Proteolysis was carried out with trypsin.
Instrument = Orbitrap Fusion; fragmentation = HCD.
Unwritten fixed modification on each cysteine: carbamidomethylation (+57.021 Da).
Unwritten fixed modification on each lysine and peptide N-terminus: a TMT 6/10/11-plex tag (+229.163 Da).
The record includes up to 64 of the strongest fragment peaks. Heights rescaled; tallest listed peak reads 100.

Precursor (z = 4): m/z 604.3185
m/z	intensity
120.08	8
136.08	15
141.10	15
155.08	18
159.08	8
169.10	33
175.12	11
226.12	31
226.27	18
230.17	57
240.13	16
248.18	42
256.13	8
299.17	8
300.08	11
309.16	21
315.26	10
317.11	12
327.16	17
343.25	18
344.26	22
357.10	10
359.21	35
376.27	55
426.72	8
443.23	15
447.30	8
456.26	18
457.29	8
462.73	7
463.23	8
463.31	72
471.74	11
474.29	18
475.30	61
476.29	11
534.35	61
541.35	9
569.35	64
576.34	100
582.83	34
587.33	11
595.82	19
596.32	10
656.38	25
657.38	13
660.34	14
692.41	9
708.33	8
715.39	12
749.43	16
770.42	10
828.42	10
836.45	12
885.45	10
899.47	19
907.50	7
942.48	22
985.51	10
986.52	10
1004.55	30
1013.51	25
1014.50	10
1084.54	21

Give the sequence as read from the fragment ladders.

Since the precursor at m/z 604.3185 has charge 4+, its neutral mass is 2413.245 Da.

y ladder as read from the C-terminus, with water plus a proton (19.018) as the base:
y1 376.27: +357.25 = K(+229.16)
y2 463.31: +87.04 = S
y3 534.35: +71.04 = A
y5 692.41: +158.06 = possibly A + S, or G + T
y6 749.43: +57.02 = G
y7 836.45: +87.02 = S
y8 907.50: +71.05 = A
y9 1004.55: +97.05 = P
Remaining mass between the last y ion and MH+: 1409.70 = a stretch of undetermined residues

The b series is read from the N-terminus and starts from a proton (1.007):
b1 359.21: +358.20 = E with the terminal +229.16
b2 456.26: +97.05 = P
b3 569.35: +113.09 = L/I
b4 656.38: +87.03 = S
b5 770.42: +114.04 = N
b6 885.45: +115.03 = D
b7 942.48: +57.03 = G
b8 1013.51: +71.03 = A
b9 1084.54: +71.03 = A

Across the two ladders, b 1084.54 to the complement of y 1004.55: 326.17 = a stretch of undetermined residues

Sequence with mass gaps: EPLSNDGAA(326.17 Da)PASG(158.06 Da)ASK. Leu and Ile weigh the same, so both are written L.

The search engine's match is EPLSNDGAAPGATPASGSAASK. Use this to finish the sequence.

The gap of 326.17 is PGAT, calculated 326.159.
The gap of 158.06 is SA, calculated 158.069.
Whole peptide: calculated 2413.249 Da, measured 2413.245.

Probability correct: 0.99
Marked peaks:
226.12 → int APG
230.17 → cleaved tag
240.13 → int AAP
256.13 → int PAS
317.11 → int SND
327.16 → int PGAT
359.21 → b1
376.27 → y1
456.26 → b2
463.31 → y2
534.35 → y3
541.35 → a3
569.35 → b3
656.38 → b4
692.41 → y5
749.43 → y6
770.42 → b5
836.45 → y7
885.45 → b6
907.50 → y8
942.48 → b7
985.51 → a8
1004.55 → y9
1013.51 → b8
1084.54 → b9